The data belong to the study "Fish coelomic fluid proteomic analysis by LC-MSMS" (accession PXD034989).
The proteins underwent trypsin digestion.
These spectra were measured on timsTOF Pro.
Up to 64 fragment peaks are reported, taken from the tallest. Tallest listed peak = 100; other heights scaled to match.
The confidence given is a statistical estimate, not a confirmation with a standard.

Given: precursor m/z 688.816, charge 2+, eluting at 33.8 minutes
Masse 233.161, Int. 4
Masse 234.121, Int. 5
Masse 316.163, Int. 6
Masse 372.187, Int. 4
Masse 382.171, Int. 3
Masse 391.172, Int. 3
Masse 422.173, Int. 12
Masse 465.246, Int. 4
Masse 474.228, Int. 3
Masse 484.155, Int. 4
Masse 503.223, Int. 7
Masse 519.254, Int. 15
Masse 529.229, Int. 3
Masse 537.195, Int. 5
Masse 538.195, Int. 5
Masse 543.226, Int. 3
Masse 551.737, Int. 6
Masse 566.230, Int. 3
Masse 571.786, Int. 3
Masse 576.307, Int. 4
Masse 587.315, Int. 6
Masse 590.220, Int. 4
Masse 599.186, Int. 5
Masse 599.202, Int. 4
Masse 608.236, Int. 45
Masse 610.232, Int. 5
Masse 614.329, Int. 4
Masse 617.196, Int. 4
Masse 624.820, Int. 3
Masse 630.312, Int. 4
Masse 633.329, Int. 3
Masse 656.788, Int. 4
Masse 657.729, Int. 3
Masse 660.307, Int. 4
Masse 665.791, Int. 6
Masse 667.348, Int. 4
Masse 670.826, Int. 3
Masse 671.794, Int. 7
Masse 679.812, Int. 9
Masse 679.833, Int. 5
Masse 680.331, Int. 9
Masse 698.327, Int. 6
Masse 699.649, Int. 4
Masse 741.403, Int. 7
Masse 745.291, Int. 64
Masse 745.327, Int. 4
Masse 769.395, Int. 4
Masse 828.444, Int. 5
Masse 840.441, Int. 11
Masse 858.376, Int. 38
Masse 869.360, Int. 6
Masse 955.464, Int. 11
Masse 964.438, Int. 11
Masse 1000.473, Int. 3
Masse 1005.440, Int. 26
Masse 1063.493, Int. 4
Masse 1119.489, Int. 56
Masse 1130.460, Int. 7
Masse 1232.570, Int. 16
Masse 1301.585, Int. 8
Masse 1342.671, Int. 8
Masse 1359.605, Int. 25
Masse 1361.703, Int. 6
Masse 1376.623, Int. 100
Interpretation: GSINFLHADC(cam)DK - almost certain, 99%
Mods: carbamidomethylation on C10
Molecular formula: C58H89N17O20S
Monoisotopic mass: 1375.6190 Da
Matched intensity: 68%
Backbone bonds with an ion: 9 of 11
Order taken from the database: C10-K12
Fragment ions:
Masse 233.161, Int. 4 (?)
Masse 234.121, Int. 5 (?)
Masse 316.163, Int. 6 (?)
Masse 372.187, Int. 4 (b4)
Masse 382.171, Int. 3 (?)
Masse 391.172, Int. 3 (?)
Masse 422.173, Int. 12 (y3)
Masse 465.246, Int. 4 (?)
Masse 474.228, Int. 3 (?)
Masse 484.155, Int. 4 (?)
Masse 503.223, Int. 7 (y8²⁺)
Masse 519.254, Int. 15 (b5)
Masse 529.229, Int. 3 (?)
Masse 537.195, Int. 5 (y4)
Masse 538.195, Int. 5 (?)
Masse 543.226, Int. 3 (?)
Masse 551.737, Int. 6 (y9-NH3²⁺)
Masse 566.230, Int. 3 (?)
Masse 571.786, Int. 3 (?)
Masse 576.307, Int. 4 (?)
Masse 587.315, Int. 6 (?)
Masse 590.220, Int. 4 (y5-H2O)
Masse 599.186, Int. 5 (?)
Masse 599.202, Int. 4 (?)
Masse 608.236, Int. 45 (y5)
Masse 610.232, Int. 5 (?)
Masse 614.329, Int. 4 (b6-H2O)
Masse 617.196, Int. 4 (?)
Masse 624.820, Int. 3 (?)
Masse 630.312, Int. 4 (?)
Masse 633.329, Int. 3 (?)
Masse 656.788, Int. 4 (?)
Masse 657.729, Int. 3 (?)
Masse 660.307, Int. 4 (y11²⁺)
Masse 665.791, Int. 6 (?)
Masse 667.348, Int. 4 (?)
Masse 670.826, Int. 3 (?)
Masse 671.794, Int. 7 (?)
Masse 679.812, Int. 9 (p-H2O²⁺)
Masse 679.833, Int. 5 (?)
Masse 680.331, Int. 9 (?)
Masse 698.327, Int. 6 (?)
Masse 699.649, Int. 4 (?)
Masse 741.403, Int. 7 (a7)
Masse 745.291, Int. 64 (y6)
Masse 745.327, Int. 4 (?)
Masse 769.395, Int. 4 (b7)
Masse 828.444, Int. 5 (?)
Masse 840.441, Int. 11 (b8)
Masse 858.376, Int. 38 (y7)
Masse 869.360, Int. 6 (?)
Masse 955.464, Int. 11 (b9)
Masse 964.438, Int. 11 (?)
Masse 1000.473, Int. 3 (?)
Masse 1005.440, Int. 26 (y8)
Masse 1063.493, Int. 4 (?)
Masse 1119.489, Int. 56 (y9)
Masse 1130.460, Int. 7 (?)
Masse 1232.570, Int. 16 (y10)
Masse 1301.585, Int. 8 (y11-H2O)
Masse 1342.671, Int. 8 (?)
Masse 1359.605, Int. 25 (?)
Masse 1361.703, Int. 6 (?)
Masse 1376.623, Int. 100 (p)